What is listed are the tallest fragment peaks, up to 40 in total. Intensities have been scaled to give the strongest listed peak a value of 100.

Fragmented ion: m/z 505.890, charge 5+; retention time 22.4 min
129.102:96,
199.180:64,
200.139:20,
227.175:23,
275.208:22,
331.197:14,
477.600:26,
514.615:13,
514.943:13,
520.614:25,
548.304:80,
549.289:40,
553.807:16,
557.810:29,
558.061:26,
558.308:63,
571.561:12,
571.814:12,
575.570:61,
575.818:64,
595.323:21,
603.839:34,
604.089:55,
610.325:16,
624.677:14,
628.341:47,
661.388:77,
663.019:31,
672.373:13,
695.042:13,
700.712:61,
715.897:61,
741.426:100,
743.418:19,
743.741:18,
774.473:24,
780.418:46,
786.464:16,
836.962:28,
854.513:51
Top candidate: LLAKIDAQLESGDRKPIKTWSR
Assignment confidence: 90%
Alternative assignments: none close
Mods: none | Molecular formula: C112H189N33O33 | Explained intensity: 32% | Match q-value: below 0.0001 | From protein: Small ribosomal subunit protein uS19 (rpsS, B2UMT6) | Organism: Akkermansia muciniphila | Observed mass: 2524.414 Da | Residues whose order the peaks leave open: A7-Q8, G12-R22
Matched peaks: 199.180 (a2), 227.175 (b2), 477.600 (y12^3+), 520.614 (y13^3+), 558.308 (y14^3+), 624.677 (y16^3+), 663.019 (y17^3+), 672.373 (y11^2+), 700.712 (y18^3+), 715.897 (y12^2+), 743.418 (y19^3+), 780.418 (y13^2+), 836.962 (y14^2+)

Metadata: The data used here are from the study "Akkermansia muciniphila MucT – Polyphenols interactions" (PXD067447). Species sampled: Akkermansia muciniphila ATCC BAA-835. Cell pellets lysed by sonication in Tris buffer, proteins reduced, alkylated and trypsin digested; peptides analysed by nanoLC-MS/MS on an nLC1000 with an Orbitrap Exploris 480. The sample: strain: MucT (ATCC BAA-835); material: cells; medium: basal medium; treatment: vehicle control; time: 12 h. The proteins underwent trypsin digestion. Instrument used: Orbitrap Exploris 480. Fragmentation used: HCD.